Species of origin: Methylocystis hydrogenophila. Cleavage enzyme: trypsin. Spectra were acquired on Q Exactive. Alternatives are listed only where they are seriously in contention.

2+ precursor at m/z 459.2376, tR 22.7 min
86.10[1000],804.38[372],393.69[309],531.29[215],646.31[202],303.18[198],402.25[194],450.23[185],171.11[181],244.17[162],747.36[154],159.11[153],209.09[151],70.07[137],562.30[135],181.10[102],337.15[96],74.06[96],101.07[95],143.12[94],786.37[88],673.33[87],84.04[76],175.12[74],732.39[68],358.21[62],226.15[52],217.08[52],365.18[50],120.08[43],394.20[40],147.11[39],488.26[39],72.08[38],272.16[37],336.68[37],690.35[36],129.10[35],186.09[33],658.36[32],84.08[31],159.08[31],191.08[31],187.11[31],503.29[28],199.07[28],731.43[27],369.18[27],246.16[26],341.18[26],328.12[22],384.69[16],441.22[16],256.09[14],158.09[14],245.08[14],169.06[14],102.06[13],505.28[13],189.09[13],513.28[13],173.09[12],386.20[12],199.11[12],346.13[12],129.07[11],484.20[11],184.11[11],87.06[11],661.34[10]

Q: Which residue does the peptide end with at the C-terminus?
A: The residue is arginine (R).

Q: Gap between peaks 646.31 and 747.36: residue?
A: Difference 101.05, in line with threonine (T) (residue mass 101.05).

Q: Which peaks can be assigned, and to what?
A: {"y1": 175.12, "y2": 246.16, "y3": 303.18, "y4": 402.25, "y5": 531.29, "y6": 646.31, "y7": 747.36, "y8": 804.38, "b2": 171.11, "b3": 272.16, "y1-NH3": 158.09, "y5-H2O": 513.28, "y7-H2O++": 365.18, "y8-H2O": 786.37, "y8-H2O++": 393.69, "b4-H2O": 369.18, "a2": 143.12, "a3": 244.17, "p-H2O++": 450.23, "int GA-CO": 101.07, "int GA": 129.07, "int GT": 159.08, "int TD-CO": 189.09, "int TD-H2O": 199.07, "int TD": 217.08, "int DE": 245.08, "int TDE-H2O": 328.12, "int TDE": 346.13, "V immonium": 72.08, "T immonium": 74.06, "E-H2O immonium": 84.04, "L/I immonium": 86.10, "E immonium": 102.06}

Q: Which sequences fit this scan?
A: LGTDEVGAR [0.99]

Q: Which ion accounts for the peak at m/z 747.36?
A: It is y7 at m/z 747.36: the last 7 residues (TDEVGAR), charge 1+.

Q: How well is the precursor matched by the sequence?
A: The calculated m/z comes out at 459.2380, for an error of -0.8 ppm.

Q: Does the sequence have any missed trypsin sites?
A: Zero.